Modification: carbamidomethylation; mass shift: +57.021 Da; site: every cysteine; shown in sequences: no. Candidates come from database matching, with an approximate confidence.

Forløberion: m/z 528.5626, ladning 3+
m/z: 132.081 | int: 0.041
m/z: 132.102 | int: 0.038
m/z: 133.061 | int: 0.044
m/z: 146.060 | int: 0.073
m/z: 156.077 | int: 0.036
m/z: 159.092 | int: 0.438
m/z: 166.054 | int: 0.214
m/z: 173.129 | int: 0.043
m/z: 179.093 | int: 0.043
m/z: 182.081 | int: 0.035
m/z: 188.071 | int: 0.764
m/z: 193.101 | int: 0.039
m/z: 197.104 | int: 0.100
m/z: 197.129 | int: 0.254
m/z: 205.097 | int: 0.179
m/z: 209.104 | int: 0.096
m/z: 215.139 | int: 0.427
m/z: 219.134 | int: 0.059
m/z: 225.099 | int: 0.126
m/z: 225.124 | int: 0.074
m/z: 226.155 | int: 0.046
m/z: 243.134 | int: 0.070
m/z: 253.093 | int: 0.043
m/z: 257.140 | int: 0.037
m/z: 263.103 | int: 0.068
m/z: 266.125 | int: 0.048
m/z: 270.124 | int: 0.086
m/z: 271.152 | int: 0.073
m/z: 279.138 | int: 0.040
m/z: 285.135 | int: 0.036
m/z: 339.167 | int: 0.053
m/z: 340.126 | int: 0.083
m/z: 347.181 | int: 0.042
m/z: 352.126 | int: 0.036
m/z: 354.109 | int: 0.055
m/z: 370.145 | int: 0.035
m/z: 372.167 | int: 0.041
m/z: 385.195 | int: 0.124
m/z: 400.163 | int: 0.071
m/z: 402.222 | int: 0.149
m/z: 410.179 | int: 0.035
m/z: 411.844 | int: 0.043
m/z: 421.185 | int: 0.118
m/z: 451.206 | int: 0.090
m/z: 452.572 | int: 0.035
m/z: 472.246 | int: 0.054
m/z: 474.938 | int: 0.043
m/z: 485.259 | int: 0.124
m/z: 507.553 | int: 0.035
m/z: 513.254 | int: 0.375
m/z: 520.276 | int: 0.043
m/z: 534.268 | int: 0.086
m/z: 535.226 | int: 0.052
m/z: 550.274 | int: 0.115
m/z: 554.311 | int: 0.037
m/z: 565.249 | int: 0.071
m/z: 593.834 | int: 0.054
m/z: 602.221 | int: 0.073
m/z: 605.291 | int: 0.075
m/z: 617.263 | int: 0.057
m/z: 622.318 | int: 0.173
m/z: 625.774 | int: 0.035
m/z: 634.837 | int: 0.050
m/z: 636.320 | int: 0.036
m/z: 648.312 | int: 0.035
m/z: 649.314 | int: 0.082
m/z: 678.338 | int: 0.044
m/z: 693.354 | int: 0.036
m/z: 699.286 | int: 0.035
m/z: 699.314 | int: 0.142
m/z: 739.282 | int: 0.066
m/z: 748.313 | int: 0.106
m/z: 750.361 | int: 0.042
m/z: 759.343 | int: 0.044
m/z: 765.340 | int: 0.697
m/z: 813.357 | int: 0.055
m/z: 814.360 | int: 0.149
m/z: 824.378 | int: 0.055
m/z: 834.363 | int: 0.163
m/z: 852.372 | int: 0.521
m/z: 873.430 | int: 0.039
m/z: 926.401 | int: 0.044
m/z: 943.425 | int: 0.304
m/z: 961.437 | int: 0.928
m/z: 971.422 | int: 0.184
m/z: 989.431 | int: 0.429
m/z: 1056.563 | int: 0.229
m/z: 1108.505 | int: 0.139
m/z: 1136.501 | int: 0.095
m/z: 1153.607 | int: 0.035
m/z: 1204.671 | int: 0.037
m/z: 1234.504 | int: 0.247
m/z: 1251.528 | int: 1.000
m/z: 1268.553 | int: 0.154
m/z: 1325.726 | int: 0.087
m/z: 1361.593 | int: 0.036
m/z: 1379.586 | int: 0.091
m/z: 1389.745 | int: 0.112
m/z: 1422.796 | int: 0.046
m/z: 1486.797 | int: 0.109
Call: RNNQHDSHFDQW (almost certain, 99%)
Modifications: none
Formula: C67H90N24O22
Theoretical neutral mass: 1582.6662 Da
Precursor error: -0.1 ppm
Intensity explained: 49%
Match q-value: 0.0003
Source protein: Nucleolar protein dao-5 (dao-5, Q9XVS4)
Location: 913-924
Observed mass: 1582.666 Da
Order not shown by the fragments: R1-N2, H5-D6
What each peak is: {"205.097": "y1 +W", "410.179": "y6²⁺", "271.152": "b2 +RN", "385.195": "b3 +N", "193.101": "b3²⁺", "513.254": "b4 +Q", "765.340": "b6 +HD", "852.372": "b7 +S", "989.431": "b8 +H", "1136.501": "b9 +F", "1251.528": "b10 +D", "1379.586": "b11 +Q", "748.313": "b6-NH3", "834.363": "b7-H2O", "971.422": "b8-H2O", "1234.504": "b10-NH3", "617.263": "b10-H2O²⁺", "485.259": "a4", "824.378": "a7", "961.437": "a8", "1108.505": "a9", "340.126": "internal HDS", "372.167": "internal SHF", "400.163": "internal HFD", "159.092": "W immonium"}

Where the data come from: Taxonomy: Caenorhabditis elegans. Experimental condition: strain: syp-4::ha(ie29); gfp::cosa-1(meIs8); genotype: HA-tagged SYP-4, GFP-tagged COSA-1; material: meiotic nuclei from germline; time: young adult (48 hours after L1); medium: peptone-enriched nematode growth medium with E. coli OP50; treatment: bait: anti-HA antibody (SYP-4::HA); extract: anti-HA immunoprecipitation, in-gel digestion. enzyme=chymotrypsin.